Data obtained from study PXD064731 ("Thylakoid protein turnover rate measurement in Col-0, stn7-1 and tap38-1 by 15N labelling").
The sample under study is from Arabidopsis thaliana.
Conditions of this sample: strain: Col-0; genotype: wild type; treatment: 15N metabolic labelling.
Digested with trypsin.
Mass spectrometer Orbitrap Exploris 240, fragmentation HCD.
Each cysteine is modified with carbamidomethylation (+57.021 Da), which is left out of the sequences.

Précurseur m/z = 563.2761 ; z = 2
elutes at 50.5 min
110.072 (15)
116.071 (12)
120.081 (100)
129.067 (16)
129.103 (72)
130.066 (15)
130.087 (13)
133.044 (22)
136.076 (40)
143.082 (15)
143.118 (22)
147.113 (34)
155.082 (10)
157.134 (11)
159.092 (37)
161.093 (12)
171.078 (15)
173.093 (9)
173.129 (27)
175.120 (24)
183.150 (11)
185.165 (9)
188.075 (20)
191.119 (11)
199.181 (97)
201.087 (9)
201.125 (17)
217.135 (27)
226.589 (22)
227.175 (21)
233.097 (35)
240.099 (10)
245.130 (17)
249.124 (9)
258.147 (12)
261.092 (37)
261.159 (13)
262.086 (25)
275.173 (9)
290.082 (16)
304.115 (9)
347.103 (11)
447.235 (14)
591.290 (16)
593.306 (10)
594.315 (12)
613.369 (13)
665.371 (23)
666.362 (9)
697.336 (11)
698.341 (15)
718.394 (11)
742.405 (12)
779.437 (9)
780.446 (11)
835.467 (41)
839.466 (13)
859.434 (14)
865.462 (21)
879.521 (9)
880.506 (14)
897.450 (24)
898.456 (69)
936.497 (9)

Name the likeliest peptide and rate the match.
MEFASLWNK, 0.99

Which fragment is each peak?
m/z 147.113: y1 +K
m/z 261.159: y2 +N
m/z 447.235: y3 +W
m/z 718.394: y6 +ASL
m/z 865.462: y7 +F
m/z 261.092: b2 +ME
m/z 129.103: y1-H2O
m/z 130.087: y1-NH3
m/z 233.097: a2
m/z 120.081: F immonium
m/z 159.092: W immonium